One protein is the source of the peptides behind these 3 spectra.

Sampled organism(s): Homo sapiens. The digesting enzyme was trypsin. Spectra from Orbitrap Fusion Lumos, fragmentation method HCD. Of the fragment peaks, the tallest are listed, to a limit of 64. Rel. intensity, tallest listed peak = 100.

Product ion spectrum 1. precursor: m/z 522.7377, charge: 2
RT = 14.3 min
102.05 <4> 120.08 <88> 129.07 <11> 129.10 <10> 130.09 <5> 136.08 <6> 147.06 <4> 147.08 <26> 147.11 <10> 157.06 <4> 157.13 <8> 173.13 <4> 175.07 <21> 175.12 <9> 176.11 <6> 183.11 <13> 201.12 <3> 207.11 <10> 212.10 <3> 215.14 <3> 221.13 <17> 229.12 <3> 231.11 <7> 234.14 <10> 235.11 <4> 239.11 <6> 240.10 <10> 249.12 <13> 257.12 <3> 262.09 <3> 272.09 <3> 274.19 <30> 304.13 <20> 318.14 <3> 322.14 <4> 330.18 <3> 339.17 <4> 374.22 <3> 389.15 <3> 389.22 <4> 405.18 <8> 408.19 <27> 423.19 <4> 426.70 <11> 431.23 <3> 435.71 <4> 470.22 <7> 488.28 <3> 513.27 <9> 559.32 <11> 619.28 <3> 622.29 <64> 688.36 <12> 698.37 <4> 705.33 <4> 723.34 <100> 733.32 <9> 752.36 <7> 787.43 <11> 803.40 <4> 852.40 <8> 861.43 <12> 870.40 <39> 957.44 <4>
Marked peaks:
y1 +K 147.11
y2 +S 234.14
y3 +C[Propionamide] 408.19
y5 +VD 622.29
y6 +T 723.34
y7 +F 870.40
y7++ 435.71
y8 +S 957.44
b2 +SS 175.07
b3 +F 322.14
b4 +T 423.19
y1-H2O 129.10
y1-NH3 130.09
y6-H2O 705.33
y7-H2O 852.40
y7-H2O++ 426.70
y8-H2O++ 470.22
b2-H2O 157.06
b3-H2O 304.13
b4-H2O 405.18
b6-H2O 619.28
a2 147.08
internal TV-CO 173.13
internal TV-H2O 183.11
internal TV 201.12
internal SF-CO 207.11
internal FT-CO 221.13
internal FT-H2O 231.11
internal SF 235.11
internal FT 249.12
internal C[Propionamide]S 262.09
internal VDC[Propionamide] 389.15
imm(F) 120.08
Possible sequences:
1) SSFTVDC[Propionamide]SK, 90%

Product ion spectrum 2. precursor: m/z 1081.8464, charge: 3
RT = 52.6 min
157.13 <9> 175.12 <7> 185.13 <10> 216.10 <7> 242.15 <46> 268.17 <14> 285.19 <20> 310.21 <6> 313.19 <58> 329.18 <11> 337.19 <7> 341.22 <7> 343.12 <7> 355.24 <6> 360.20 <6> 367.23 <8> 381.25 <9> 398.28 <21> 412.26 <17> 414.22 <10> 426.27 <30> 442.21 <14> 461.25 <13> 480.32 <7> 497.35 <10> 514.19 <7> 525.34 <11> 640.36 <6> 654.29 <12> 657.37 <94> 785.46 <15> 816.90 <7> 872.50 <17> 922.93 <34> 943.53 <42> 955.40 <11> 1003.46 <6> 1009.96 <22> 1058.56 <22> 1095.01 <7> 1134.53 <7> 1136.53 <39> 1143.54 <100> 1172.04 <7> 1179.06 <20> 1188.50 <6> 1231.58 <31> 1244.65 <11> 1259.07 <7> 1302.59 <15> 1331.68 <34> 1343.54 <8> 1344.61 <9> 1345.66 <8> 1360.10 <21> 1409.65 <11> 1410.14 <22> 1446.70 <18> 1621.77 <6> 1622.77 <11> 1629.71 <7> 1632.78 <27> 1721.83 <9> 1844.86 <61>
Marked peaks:
y1 +R 175.12
y3 +NA 360.20
y4 +T 461.25
y6 +PV 657.37
y7 +K 785.46
y8 +S 872.50
y9 +A 943.53
y10 +D 1058.56
y11 +W 1244.65
y12 +S 1331.68
y13 +D 1446.70
y14 +W 1632.78
y14++ 816.90
y16 +PD 1844.86
y16++ 922.93
y17++ +C[Propionamide] 1009.96
y19++ +GL 1095.01
y20++ +P 1143.54
y21++ +A 1179.06
y22++ +C[Carbamidomethyl] 1259.07
y23++ +S 1302.59
y24++ +D 1360.10
y25++ +V 1409.65
b2 +AL 185.13
b3 +G 242.15
b4 +A 313.19
b5 +L 426.27
b6 +V 525.34
b7 +D 640.36
y20-H2O++ 1134.53
a2 157.13
a4 285.19
a5 398.28
a6 497.35
internal TN 216.10
internal PGL 268.17
internal GALV 341.22
internal LGAL 355.24
internal SKPV 412.26
internal PGLC[Propionamide] 442.21
internal PDWD 514.19
internal PGLC[Propionamide]PD 654.29
Possible sequences:
1) ALGALVDSC[Carbamidomethyl]APGLC[Propionamide]PDWDSWDASKPVTNAR, 90%

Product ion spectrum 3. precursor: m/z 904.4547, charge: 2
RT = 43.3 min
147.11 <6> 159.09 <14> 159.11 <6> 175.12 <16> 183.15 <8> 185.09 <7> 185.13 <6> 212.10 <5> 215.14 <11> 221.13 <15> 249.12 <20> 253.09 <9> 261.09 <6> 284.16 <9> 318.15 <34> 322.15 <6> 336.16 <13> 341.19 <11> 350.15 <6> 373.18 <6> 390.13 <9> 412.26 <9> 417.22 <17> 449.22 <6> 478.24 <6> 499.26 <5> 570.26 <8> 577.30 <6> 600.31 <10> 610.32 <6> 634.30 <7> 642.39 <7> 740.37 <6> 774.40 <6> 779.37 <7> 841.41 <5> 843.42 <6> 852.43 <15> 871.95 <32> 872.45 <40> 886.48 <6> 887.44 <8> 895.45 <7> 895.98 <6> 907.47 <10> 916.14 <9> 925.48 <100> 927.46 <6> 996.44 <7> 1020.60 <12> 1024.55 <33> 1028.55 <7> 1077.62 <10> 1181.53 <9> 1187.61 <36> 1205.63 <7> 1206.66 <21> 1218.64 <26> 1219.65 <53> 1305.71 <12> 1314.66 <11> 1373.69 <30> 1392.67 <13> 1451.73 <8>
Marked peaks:
y1 +K 147.11
y2 +H[Carbamidomethyl] 341.19
y4 +GT 499.26
y5 +T 600.31
y8 +PEV 925.48
y9 +V 1024.55
y10 +Y 1187.61
y11 +W 1373.69
b2 +TF 249.12
b3 +S 336.16
y8-H2O 907.47
b3-H2O 318.15
b4-H2O 417.22
a2 221.13
precursor-H2O++ 895.45
internal VWY 449.22
imm(W) 159.09
Possible sequences:
1) TFSVWYVPEVTGTH[Carbamidomethyl]K, 90%

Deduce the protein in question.
Filamin-A (FLNA, P21333).